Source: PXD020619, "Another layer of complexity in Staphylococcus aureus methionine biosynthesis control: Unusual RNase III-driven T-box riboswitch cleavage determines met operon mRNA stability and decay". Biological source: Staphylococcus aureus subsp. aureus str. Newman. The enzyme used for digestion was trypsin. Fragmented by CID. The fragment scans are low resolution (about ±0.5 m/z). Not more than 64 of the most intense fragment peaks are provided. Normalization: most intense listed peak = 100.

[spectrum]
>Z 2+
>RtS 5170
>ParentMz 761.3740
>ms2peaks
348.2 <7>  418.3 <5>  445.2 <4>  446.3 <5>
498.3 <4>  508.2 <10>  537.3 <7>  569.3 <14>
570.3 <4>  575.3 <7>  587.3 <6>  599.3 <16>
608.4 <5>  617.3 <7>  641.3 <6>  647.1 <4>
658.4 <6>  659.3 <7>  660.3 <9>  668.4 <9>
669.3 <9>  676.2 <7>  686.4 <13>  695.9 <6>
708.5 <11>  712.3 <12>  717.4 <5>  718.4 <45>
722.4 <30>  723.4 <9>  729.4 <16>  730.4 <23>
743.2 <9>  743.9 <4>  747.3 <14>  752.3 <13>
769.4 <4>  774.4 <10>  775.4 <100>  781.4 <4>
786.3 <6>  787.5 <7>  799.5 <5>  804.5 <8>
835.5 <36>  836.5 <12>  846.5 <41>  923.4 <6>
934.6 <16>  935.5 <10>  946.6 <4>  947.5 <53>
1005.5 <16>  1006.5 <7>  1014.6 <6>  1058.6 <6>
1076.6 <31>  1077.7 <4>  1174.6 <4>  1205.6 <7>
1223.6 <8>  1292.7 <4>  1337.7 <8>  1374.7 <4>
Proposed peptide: IANFETAGPLC(cam)YR(+10) [high]
Modified residues: carbamidomethylation on C11 and a heavy SILAC label on R13
Precursor mass error: +0.9 ppm
Bonds covered: 8 of 12
From protein: Probable manganese-dependent inorganic pyrophosphatase (ppaC, P65752)
Protein positions: 100-112
Explained peaks: 348.2 is y2, 508.2 is y3, 718.4 is y5, 775.4 is y6, 846.5 is y7, 947.5 is y8, 1076.6 is y9, 1223.6 is y10, 446.3 is b4, 575.3 is b5, 676.2 is b6, 747.3 is b7, 804.5 is b8, 1014.6 is b10, 1174.6 is b11, 1058.6 is y9-H2O, 1205.6 is y10-H2O, 660.3 is y11-H2O²⁺, 658.4 is b6-H2O, 659.3 is b6-NH3, 729.4 is b7-H2O, 730.4 is b7-NH3, 786.3 is b8-H2O, 787.5 is b8-NH3, 418.3 is a4, 752.3 is precursor-H2O²⁺, 1077.7 is y9 M+1